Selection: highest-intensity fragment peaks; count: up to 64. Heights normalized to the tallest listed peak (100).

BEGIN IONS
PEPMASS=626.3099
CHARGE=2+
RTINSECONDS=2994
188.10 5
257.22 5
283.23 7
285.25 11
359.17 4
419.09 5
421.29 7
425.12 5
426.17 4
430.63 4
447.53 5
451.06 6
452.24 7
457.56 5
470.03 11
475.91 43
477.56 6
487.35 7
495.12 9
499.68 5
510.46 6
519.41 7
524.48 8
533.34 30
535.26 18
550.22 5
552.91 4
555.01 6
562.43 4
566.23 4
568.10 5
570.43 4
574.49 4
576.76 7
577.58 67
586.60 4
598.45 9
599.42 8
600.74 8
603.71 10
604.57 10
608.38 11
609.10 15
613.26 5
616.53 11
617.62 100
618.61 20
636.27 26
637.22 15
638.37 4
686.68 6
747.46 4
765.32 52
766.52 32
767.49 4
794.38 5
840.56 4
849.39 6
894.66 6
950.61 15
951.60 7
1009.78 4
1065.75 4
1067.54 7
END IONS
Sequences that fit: {"WDGKETNFVR": 0.99}
PTMs: none
Chemical formula: C56H82N16O17
Monoisotopic mass: 1250.6044 Da
Backbone bonds with an ion: 7 of 9
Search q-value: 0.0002
Organism: Homo sapiens
Observed mass: 1250.605 Da
Explained peaks: precursor-H2O++ 617.62; y6+ 765.32; y8++ 475.91; y9++ 533.34; y5+ 636.27; y4+ 535.26; y8+ 950.61; b4-NH3+ 470.03; y8+ iso1 951.60; y3+ 421.29; y2-NH3+ 257.22; b3+ 359.17

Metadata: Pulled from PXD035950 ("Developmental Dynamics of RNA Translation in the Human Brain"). Taxonomy: Homo sapiens. The study maps translation in the developing human brain by ribosome profiling and verifies newly predicted microproteins by proteomics. Size-selected, low-molecular-weight proteins from prenatal and adult cortex and from stem cell-derived neurons were analysed by label-free LC-MS/MS. Conditions of this sample: material: cerebral cortex; time: prenatal. The protease here was trypsin. Mass spectrometer: LTQ Orbitrap Velos. Fragmentation method: CID. Fragments were measured at unit resolution, so match them within 0.5 m/z.